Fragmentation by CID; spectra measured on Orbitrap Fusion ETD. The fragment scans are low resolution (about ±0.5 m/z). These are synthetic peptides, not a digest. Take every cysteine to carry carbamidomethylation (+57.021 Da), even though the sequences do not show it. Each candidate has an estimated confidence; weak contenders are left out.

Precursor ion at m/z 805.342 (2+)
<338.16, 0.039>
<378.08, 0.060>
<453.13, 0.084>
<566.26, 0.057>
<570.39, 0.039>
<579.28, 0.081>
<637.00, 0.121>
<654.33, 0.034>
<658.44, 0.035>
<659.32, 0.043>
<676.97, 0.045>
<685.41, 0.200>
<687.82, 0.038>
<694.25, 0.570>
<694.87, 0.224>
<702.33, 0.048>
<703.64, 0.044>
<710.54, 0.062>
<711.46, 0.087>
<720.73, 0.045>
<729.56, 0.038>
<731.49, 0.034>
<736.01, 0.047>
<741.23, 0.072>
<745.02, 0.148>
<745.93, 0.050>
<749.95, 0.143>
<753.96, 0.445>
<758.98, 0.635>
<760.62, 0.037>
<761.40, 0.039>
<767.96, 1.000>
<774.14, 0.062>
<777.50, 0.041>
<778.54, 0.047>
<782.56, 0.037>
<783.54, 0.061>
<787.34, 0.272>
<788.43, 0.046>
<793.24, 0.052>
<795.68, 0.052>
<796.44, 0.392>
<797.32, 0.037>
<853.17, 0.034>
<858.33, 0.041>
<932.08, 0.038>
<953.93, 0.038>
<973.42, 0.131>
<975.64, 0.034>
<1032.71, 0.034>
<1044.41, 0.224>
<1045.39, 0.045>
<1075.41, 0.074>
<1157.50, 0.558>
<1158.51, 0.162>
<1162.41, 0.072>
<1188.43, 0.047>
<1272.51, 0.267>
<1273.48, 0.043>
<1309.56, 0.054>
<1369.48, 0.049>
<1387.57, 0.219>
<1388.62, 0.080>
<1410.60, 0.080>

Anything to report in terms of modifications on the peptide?
No, there is none to report.

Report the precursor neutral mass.
1608.669 Da, i.e. (m/z − 1.00728) × 2.

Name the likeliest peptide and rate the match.
AQTFSGHEDALDDFG
Conf.: near certain, 99%

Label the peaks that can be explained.
- 338.16: y(3)+
- 453.13: y(4)+
- 566.26: y(5)+
- 579.28: b(11)++
- 637.00: b(12)++
- 685.41: b(13)-H2O++
- 694.25: b(13)++
- 758.98: b(14)-H2O++
- 767.96: b(14)++
- 796.44: p-H2O++
- 858.33: b(8)+
- 973.42: b(9)+
- 1044.41: b(10)+
- 1045.39: b(10)+ isotope
- 1075.41: y(10)+
- 1157.50: b(11)+
- 1158.51: b(11)+ isotope
- 1162.41: y(11)+
- 1272.51: b(12)+
- 1273.48: b(12)+ isotope
- 1309.56: y(12)+
- 1369.48: b(13)-H2O+
- 1387.57: b(13)+
- 1388.62: b(13)+ isotope
- 1410.60: y(13)+

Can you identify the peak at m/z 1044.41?
mz=1044.41; ion=b(10)+; description=the first 10 residues (AQTFSGHEDA), charge 1+

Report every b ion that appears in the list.
b8, b9, b10, b11, b12, b13 and b14.